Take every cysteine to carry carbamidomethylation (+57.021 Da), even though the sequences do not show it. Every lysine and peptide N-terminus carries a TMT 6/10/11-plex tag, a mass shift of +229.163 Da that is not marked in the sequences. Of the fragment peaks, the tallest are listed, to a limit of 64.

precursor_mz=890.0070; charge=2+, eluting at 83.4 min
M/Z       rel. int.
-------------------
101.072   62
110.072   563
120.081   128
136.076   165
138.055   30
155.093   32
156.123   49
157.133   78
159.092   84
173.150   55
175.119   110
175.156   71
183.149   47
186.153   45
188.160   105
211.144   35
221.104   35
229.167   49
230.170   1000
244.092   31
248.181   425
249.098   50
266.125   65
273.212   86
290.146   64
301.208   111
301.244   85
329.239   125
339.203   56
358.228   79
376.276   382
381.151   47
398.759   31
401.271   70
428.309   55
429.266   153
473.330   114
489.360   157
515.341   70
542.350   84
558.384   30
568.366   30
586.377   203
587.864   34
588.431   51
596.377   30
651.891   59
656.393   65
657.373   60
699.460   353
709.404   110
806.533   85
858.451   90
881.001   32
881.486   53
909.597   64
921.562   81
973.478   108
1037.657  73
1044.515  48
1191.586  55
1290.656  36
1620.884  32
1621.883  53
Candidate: AGALNSN[+0.9840]DAFVLK (0.75); or AGALN[+0.9840]SNDAFVLK (0.25)
The doubt is over which residue is modified.
What each peak is (best match): 376.276 is y1, 489.360 is y2, 588.431 is y3, 806.533 is y5, 921.562 is y6, 301.208 is b1, 358.228 is b2, 429.266 is b3, 542.350 is b4, 656.393 is b5, 858.451 is b7, 973.478 is b8, 1044.515 is b9, 1191.586 is b10, 1290.656 is b11, 273.212 is a1, 401.271 is a3, 881.001 is precursor-H2O²⁺, 881.486 is precursor-NH3²⁺, 120.081 is imm(F), 230.170 is cleaved tag

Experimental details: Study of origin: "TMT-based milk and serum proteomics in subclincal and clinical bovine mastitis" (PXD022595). Derived from Bos taurus. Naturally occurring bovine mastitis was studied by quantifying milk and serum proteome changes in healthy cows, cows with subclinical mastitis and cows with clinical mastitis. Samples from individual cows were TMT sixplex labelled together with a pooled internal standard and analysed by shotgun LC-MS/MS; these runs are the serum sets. Conditions of this sample: material: serum. Proteins were cut into peptides with trypsin. Acquisition was done on Q Exactive.